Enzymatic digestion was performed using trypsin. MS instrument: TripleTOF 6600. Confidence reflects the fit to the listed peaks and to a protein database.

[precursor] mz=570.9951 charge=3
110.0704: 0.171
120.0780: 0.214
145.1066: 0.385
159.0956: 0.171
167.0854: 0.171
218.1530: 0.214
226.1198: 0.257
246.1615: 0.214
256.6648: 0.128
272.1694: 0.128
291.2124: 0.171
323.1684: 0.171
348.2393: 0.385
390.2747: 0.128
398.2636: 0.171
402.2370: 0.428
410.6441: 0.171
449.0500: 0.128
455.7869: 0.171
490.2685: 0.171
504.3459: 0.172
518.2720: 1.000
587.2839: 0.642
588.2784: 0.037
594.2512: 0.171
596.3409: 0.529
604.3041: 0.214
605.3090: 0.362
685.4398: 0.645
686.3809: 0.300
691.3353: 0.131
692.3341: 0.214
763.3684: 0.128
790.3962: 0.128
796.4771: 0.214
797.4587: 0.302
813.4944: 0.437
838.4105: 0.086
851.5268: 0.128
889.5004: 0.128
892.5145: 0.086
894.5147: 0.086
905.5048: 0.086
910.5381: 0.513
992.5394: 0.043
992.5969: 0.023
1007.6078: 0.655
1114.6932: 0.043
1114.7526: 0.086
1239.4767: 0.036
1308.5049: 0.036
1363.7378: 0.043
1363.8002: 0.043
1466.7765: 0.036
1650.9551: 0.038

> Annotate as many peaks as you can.
402.2370 = y_4, 685.4398 = y_7 +GLL, 813.4944 = y_8 +Q, 910.5381 = y_9 +P, 455.7869 = y_9^2, 1007.6078 = y_10 +P, 246.1615 = b_1 +[iTRAQ4plex]-T, 518.2720 = b_4 +TGN, 605.3090 = b_5 +S, 796.4771 = y_8-NH3, 587.2839 = b_5-H2O, 588.2784 = b_5-NH3, 686.3809 = b_6-H2O, 226.1198 = int PQ, 323.1684 = int PPQ, 145.1066 = whole tag

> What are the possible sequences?
[iTRAQ4plex]-TTGNSVPPQGLLGLGR
Probability correct: 0.99
Competing matches: -

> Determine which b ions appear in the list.
b1, b4 and b5.

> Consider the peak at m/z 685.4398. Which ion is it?
The m/z 685.4398 peak is y_7, meaning the last 7 residues (GLLGLGR), charge 1+.

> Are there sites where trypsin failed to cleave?
Count: 0.

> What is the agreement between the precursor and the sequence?
Computed m/z 570.9921, giving +5.2 ppm error.